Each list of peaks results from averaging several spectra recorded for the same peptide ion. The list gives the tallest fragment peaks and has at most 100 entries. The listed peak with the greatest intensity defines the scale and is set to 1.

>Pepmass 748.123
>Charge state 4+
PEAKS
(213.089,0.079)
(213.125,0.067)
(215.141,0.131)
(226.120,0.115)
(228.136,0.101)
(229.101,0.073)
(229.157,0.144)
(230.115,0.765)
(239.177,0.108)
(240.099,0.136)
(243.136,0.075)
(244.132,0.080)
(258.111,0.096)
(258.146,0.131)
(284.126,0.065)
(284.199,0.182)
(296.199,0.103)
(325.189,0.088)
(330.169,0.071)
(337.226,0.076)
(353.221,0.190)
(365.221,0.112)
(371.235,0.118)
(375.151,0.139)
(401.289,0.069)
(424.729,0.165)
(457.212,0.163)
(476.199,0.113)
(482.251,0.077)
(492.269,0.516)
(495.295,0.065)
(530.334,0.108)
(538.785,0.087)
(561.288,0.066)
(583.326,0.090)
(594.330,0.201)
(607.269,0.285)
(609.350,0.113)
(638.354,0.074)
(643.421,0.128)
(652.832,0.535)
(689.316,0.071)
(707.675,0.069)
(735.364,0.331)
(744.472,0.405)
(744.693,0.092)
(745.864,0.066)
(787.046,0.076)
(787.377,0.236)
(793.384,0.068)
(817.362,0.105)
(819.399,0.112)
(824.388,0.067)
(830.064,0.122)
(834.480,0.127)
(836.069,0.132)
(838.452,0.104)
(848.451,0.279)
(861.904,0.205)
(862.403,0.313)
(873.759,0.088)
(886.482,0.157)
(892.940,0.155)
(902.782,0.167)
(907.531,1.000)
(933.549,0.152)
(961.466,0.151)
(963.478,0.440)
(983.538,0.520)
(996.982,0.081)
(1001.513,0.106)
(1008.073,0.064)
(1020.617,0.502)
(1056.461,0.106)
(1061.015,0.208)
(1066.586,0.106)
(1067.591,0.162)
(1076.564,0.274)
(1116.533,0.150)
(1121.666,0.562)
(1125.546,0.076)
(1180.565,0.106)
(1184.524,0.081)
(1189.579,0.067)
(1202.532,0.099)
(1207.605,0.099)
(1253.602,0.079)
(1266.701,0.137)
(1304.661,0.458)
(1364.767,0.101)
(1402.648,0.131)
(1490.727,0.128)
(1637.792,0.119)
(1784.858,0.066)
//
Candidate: GLLSLEQQGAAHFFGEPMLDIKDWMR (prob. 99%)
Modified residues: none; Elemental formula: C135H205N35O38S2; Explained intensity: 34%; Bonds covered: 16 of 25; Source protein: Uncharacterized protein YjgR (yjgR, P39342)
Interpreted peaks: y10²⁺ at 652.832 | y10 at 1304.661 | y7 at 963.478 | y5 at 735.364 | y4 at 607.269 | y6 at 848.451 | y8 at 1076.564 | y18²⁺ at 1061.015 | b4-H2O at 353.221 | b3 at 284.199 | y6²⁺ at 424.729 | internal-PMLD at 457.212 | y14²⁺ at 892.940 | y15²⁺ at 961.466 | y19-NH3²⁺ at 1116.533 | y21³⁺ at 836.069 | y12 at 1490.727 | y13 at 1637.792 | b4 at 371.235 | y13²⁺ at 819.399 | y20-NH3²⁺ at 1180.565 | y9 at 1207.605 | y22³⁺ at 873.759 | y8²⁺ at 538.785 | y16²⁺ at 996.982 | y21²⁺ at 1253.602 | internal-SLE at 330.169 | y18³⁺ at 707.675 | y12²⁺ at 745.864 | y14 at 1784.858 | internal-GEP at 284.126

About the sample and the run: Species of origin: Escherichia coli. These are HCD spectra.